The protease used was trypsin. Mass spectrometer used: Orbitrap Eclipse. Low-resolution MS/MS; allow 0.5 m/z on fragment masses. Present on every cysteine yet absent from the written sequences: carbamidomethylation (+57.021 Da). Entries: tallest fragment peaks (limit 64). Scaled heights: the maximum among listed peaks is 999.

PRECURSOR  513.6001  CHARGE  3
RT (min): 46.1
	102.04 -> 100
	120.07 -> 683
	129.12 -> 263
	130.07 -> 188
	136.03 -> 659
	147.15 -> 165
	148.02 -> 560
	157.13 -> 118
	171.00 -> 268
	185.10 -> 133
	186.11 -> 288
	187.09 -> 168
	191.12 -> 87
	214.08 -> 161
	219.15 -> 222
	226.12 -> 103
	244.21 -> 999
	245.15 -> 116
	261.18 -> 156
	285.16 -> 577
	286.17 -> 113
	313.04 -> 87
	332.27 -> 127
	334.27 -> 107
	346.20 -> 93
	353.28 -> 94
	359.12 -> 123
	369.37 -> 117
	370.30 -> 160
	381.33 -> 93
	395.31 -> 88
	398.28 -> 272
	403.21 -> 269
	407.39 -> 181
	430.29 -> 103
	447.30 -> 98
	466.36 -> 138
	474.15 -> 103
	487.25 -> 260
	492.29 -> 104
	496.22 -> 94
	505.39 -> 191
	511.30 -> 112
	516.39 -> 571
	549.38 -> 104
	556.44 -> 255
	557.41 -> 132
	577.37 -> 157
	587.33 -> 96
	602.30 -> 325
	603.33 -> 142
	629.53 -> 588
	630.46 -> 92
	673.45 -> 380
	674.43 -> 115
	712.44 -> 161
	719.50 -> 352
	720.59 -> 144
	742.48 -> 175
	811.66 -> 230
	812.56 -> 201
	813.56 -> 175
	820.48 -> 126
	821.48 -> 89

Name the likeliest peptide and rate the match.
  GKSVALYFADGADPK (0.99)

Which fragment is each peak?
y2+: 244.21
immonium F: 120.07
immonium Y: 136.03
y7+: 673.45
b7+: 719.50
y6+: 602.30
b2+: 186.11
y1-H2O+: 129.12
y5+: 487.25
b6+: 556.44
y1+: 147.15
b7+ isotope: 720.59
y6+ isotope: 603.33
y8+: 820.48
y3+: 359.12
y7+ isotope: 674.43
y9++: 492.29
y4+: 430.29

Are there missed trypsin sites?
1 (after K2).

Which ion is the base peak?
The peak at m/z 244.21 is the ion y2+, which here means the last 2 residues (PK), charge 1+.

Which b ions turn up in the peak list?
b2, b6 and b7.